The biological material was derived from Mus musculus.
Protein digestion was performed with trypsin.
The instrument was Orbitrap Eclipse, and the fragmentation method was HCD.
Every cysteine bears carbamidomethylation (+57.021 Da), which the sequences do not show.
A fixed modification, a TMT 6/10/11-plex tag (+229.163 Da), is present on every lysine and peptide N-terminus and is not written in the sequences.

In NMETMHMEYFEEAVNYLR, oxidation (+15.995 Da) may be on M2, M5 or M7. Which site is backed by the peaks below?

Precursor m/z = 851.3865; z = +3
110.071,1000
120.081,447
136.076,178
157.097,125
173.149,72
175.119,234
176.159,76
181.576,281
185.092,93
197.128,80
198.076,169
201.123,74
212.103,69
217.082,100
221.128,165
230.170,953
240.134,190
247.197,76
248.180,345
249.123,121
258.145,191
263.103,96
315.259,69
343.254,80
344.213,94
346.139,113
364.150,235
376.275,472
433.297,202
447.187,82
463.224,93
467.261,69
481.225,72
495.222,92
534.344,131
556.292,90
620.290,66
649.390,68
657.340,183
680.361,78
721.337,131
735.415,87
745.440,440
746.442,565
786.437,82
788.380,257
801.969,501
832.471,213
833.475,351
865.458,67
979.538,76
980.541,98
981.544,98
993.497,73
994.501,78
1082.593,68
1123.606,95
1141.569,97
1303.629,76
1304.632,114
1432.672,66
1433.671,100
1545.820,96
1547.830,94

The site is M2: NM[+15.9949]ETMHMEYFEEAVNYLR. The evidence from b3 at 620.290 and b4 at 721.337 fits M2 and not M5. The evidence from b6++ at 495.222, b3 at 620.290 and b4 at 721.337 fits M2 and not M7.

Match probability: 0.99
Assignments: 110.071 immonium H | 230.170 intact tag | 120.081 immonium F | 788.380 b5-CH4SO | 175.119 y1 | 657.340 b4-CH4SO | 136.076 immonium Y | 721.337 b4 | 1304.632 y10 M+1 | 1433.671 y11 M+1 | 344.213 b1 | 495.222 b6++ | 556.292 b3-CH4SO | 735.415 y6 | 994.501 y8 M+1 | 1303.629 y10 | 993.497 y8 | 620.290 b3 | 1432.672 y11